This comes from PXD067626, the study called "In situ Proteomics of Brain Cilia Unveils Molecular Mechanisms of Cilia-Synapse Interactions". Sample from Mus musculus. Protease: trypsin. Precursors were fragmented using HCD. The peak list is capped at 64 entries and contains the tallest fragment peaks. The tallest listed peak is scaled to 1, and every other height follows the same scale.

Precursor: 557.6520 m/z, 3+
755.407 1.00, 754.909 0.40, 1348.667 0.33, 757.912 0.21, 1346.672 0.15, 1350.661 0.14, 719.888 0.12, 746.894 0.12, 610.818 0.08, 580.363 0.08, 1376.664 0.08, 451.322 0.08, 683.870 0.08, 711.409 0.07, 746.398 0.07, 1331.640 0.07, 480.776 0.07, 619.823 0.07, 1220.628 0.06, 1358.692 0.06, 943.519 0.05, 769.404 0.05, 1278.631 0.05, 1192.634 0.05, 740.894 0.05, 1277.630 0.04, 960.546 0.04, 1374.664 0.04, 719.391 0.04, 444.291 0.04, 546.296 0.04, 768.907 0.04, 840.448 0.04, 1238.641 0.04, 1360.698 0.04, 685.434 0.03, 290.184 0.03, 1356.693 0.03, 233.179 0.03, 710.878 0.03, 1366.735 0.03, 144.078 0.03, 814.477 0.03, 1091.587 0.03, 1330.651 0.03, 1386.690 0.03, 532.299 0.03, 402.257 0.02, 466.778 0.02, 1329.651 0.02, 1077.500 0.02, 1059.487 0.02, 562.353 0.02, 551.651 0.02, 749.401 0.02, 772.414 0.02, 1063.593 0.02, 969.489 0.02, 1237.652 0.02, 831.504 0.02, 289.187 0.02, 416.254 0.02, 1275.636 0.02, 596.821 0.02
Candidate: (tmtpro)-RIQEEMEK(tmtpro)
Conf.: 99%
Other contenders: none
Chemical formula: C59[13C]14H125N15[15N]4O22S
Error: +1.4 ppm
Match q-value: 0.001
Source protein: Unconventional myosin-VI (Myo6, Q64331)
Position in protein: 928-935
Organism: Mus musculus
Order taken from the database: R1-Q3
Annotated peaks:
755.407 1.00 = ?, 754.909 0.40 = ?, 1348.667 0.33 = ?, 757.912 0.21 = ?, 1346.672 0.15 = ?, 1350.661 0.14 = ?, 719.888 0.12 = ?, 746.894 0.12 = ?, 610.818 0.08 = b(7) 2+, 580.363 0.08 = y(2), 1376.664 0.08 = ?, 451.322 0.08 = y(1), 683.870 0.08 = ?, 711.409 0.07 = y(3), 746.398 0.07 = ?, 1331.640 0.07 = ?, 480.776 0.07 = b(5) 2+, 619.823 0.07 = ?, 1220.628 0.06 = b(7), 1358.692 0.06 = ?, 943.519 0.05 = b(5)-NH3, 769.404 0.05 = ?, 1278.631 0.05 = ?, 1192.634 0.05 = a(7), 740.894 0.05 = ?, 1277.630 0.04 = ?, 960.546 0.04 = b(5), 1374.664 0.04 = ?, 719.391 0.04 = ?, 444.291 0.04 = ?, 546.296 0.04 = b(6) 2+, 768.907 0.04 = ?, 840.448 0.04 = y(4), 1238.641 0.04 = ?, 1360.698 0.04 = ?, 685.434 0.03 = b(3)-NH3, 290.184 0.03 = ?, 1356.693 0.03 = ?, 233.179 0.03 = ?, 710.878 0.03 = ?, 1366.735 0.03 = ?, 144.078 0.03 = ?, 814.477 0.03 = b(4)-NH3, 1091.587 0.03 = b(6), 1330.651 0.03 = ?, 1386.690 0.03 = ?, 532.299 0.03 = ?, 402.257 0.02 = ?, 466.778 0.02 = ?, 1329.651 0.02 = ?, 1077.500 0.02 = ?, 1059.487 0.02 = ?, 562.353 0.02 = y(2)-H2O, 551.651 0.02 = prec-H2O 3+, 749.401 0.02 = ?, 772.414 0.02 = ?, 1063.593 0.02 = a(6), 969.489 0.02 = y(5), 1237.652 0.02 = ?, 831.504 0.02 = b(4), 289.187 0.02 = ?, 416.254 0.02 = b(4) 2+, 1275.636 0.02 = ?, 596.821 0.02 = y(7)-H2O 2+